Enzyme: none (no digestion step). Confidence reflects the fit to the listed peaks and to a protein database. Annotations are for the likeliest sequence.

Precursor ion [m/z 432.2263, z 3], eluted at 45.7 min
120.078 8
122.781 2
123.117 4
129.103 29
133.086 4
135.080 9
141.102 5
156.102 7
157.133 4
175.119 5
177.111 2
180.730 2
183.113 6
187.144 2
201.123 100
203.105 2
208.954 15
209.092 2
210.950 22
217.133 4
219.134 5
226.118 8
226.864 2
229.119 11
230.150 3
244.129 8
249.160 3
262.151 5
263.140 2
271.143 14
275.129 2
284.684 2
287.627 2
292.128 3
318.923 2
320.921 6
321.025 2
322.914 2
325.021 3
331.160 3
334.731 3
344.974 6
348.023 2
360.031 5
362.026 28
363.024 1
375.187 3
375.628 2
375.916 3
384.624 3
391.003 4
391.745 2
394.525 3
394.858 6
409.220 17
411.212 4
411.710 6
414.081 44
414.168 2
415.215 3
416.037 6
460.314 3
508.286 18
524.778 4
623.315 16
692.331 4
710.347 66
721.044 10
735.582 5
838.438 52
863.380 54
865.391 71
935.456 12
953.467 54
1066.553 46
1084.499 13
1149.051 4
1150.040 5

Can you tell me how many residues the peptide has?
Length: 11 residues.

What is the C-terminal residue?
The residue is arginine (R).

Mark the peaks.
- 175.119: y1
- 262.151: y2
- 409.220: y3
- 508.286: y4
- 623.315: y5
- 710.347: y6
- 838.438: y7
- 953.467: y8
- 1066.553: y9
- 229.119: b2
- 692.331: y6-H2O
- 411.212: y7-NH3++
- 935.456: y8-H2O
- 524.778: y9-H2O++
- 201.123: a2
- 244.129: internal-DK
- 331.160: internal-DKS

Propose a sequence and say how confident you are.
DIIDKSDVFSR
Assignment confidence: 99%

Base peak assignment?
m/z 201.123 is a2: the first 2 residues (DI), charge 1+, minus CO.

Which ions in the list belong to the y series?
y1, y2, y3, y4, y5, y6, y7, y8 and y9.

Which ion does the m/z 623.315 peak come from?
The signal at m/z 623.315 is annotated y5: the last 5 residues (DVFSR), charge 1+.